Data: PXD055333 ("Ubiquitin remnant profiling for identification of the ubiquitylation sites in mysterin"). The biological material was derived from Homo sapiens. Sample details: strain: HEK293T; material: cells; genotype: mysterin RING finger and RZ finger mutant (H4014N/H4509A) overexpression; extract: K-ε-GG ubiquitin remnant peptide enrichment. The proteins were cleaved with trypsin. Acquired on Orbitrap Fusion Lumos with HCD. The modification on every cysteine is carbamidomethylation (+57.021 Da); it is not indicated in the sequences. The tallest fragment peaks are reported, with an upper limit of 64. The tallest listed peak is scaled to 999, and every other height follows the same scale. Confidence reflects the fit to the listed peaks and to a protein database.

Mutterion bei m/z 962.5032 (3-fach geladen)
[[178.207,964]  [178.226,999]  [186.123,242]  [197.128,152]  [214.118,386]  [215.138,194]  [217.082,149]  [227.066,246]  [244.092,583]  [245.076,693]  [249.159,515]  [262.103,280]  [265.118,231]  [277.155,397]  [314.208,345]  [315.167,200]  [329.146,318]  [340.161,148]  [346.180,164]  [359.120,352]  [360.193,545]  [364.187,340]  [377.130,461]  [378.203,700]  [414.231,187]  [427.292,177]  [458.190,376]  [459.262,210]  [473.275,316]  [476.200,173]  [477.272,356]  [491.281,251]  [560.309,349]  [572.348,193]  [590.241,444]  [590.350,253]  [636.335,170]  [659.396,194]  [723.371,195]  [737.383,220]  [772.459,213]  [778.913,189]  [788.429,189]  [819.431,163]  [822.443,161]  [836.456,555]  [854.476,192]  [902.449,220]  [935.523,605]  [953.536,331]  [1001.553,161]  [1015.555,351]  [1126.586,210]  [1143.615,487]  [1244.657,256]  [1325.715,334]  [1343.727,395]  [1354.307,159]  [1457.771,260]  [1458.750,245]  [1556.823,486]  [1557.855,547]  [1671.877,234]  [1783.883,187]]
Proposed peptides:
1) LYTLVTYVPVTTFK[GG]NLQTVNVDEN (confidence 90%)
PTMs: a diglycine remnant of ubiquitin on K14
Calculated mass: 2884.4858 Da
Precursor error: +0.7 ppm
Intensity explained: 49%
Bonds covered: 10 of 23
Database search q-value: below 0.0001
Species: Homo sapiens
Stretches of unproven order: L1-Y2, T6-Y7, P9-V19, E23-N24
Ion assignments:
[[178.207,964](n/a)  [178.226,999](n/a)  [186.123,242](n/a)  [197.128,152](n/a)  [214.118,386](n/a)  [215.138,194](n/a)  [217.082,149](n/a)  [227.066,246](n/a)  [244.092,583](y2-18)  [245.076,693](y2-17)  [249.159,515](a2)  [262.103,280](y2)  [265.118,231](n/a)  [277.155,397](b2)  [314.208,345](int. TLV)  [315.167,200](int. TVN)  [329.146,318](int. NVD)  [340.161,148](n/a)  [346.180,164](n/a)  [359.120,352](y3-18)  [360.193,545](b3-18)  [364.187,340](int. VTY)  [377.130,461](y3)  [378.203,700](b3)  [414.231,187](n/a)  [427.292,177](n/a)  [458.190,376](y4-18)  [459.262,210](int. YVPV)  [473.275,316](b4-18)  [476.200,173](y4)  [477.272,356](int. YTLV)  [491.281,251](b4)  [560.309,349](n/a)  [572.348,193](b5-18)  [590.241,444](y5)  [590.350,253](b5)  [636.335,170](n/a)  [659.396,194](n/a)  [723.371,195](n/a)  [737.383,220](n/a)  [772.459,213](n/a)  [778.913,189](n/a)  [788.429,189](int. PVTTFK[GG])  [819.431,163](n/a)  [822.443,161](n/a)  [836.456,555](b7-18)  [854.476,192](b7)  [902.449,220](n/a)  [935.523,605](b8-18)  [953.536,331](b8)  [1001.553,161](n/a)  [1015.555,351](n/a)  [1126.586,210](n/a)  [1143.615,487](n/a)  [1244.657,256](n/a)  [1325.715,334](n/a)  [1343.727,395](n/a)  [1354.307,159](n/a)  [1457.771,260](n/a)  [1458.750,245](n/a)  [1556.823,486](n/a)  [1557.855,547](n/a)  [1671.877,234](n/a)  [1783.883,187](n/a)]